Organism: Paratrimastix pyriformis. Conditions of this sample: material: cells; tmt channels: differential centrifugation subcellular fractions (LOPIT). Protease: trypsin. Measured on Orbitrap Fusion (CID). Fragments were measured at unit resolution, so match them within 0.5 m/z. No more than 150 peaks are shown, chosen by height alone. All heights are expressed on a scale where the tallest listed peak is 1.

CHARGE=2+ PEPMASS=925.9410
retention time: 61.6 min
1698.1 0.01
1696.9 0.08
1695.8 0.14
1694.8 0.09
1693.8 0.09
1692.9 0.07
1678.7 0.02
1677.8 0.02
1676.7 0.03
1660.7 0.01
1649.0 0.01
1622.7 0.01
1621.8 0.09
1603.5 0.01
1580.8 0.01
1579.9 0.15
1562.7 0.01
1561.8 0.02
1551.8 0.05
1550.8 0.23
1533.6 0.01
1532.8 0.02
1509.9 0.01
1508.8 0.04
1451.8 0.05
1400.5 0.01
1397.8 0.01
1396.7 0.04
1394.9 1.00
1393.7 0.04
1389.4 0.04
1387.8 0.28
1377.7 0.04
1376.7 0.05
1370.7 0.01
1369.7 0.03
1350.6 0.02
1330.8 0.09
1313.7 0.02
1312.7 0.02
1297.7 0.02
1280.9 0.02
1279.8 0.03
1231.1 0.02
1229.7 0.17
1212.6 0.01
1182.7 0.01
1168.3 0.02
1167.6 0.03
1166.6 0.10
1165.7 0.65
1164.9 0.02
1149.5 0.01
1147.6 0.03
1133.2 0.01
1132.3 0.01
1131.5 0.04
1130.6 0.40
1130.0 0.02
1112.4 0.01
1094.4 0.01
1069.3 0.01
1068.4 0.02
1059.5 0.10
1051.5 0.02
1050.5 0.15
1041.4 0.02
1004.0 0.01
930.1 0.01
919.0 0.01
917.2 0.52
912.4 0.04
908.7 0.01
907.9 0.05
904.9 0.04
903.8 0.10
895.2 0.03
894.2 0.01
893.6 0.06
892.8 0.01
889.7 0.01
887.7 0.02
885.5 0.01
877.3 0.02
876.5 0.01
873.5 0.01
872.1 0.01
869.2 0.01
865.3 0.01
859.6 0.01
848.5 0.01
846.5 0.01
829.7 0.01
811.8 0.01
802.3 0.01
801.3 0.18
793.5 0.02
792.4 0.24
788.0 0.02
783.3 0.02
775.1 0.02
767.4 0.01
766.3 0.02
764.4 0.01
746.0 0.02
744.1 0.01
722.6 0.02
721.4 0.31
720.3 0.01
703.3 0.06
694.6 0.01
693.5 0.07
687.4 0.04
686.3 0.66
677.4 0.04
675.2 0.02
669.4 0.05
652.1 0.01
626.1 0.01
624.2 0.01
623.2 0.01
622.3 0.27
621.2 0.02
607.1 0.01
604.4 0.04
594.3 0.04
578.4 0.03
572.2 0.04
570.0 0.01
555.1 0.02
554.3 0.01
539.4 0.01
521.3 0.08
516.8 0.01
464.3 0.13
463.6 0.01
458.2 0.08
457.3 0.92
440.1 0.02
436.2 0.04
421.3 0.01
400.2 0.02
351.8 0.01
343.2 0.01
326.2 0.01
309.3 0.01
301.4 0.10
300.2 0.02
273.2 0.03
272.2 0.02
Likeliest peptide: [TMT6plex]-AYGTVAEEDNDGGAPR, 99%
Theoretical neutral mass: 1849.8645 Da; Intensity explained: 80%; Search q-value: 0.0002; Residues the ladder does not order: none
Fragment annotation: 1394.9 b11; 457.3 y5; 686.3 y7; 1165.7 b9; 917.2 p-H2O²⁺; 1130.6 y11; 721.4 b5; 1387.8 y14; 622.3 b4; 792.4 b6; 1550.8 y15; 801.3 y8; 1229.7 y12; 1579.9 b14; 1050.5 b8; 464.3 b2; 301.4 b1; 1166.6 b9 M+1; 1059.5 y10; 903.8 b7-H2O; 1330.8 y13; 521.3 b3; 458.2 y5 M+1; 693.5 a5; 893.6 a7; 703.3 b5-H2O; 1376.7 b11-H2O; 1451.8 b12; 669.4 y7-NH3; 1508.8 b13; 572.2 y6; 687.4 y7 M+1; 904.9 b7-H2O M+1; 594.3 a4; 604.4 b4-H2O; 1131.5 y11 M+1; 912.4 y9-H2O; 436.2 a2; 273.2 a1; 1676.7 b15; 1147.6 b9-H2O; 1279.8 b10; 1369.7 y14-H2O; 1051.5 b8 M+1; 400.2 y4; 272.2 y2; 722.6 b5 M+1; 793.5 b6 M+1; 1280.9 b10 M+1; 1677.8 b15 M+1; 802.3 y8 M+1; 1580.8 b14 M+1; 1370.7 y14-H2O M+1; 623.2 b4 M+1; 1509.9 b13 M+1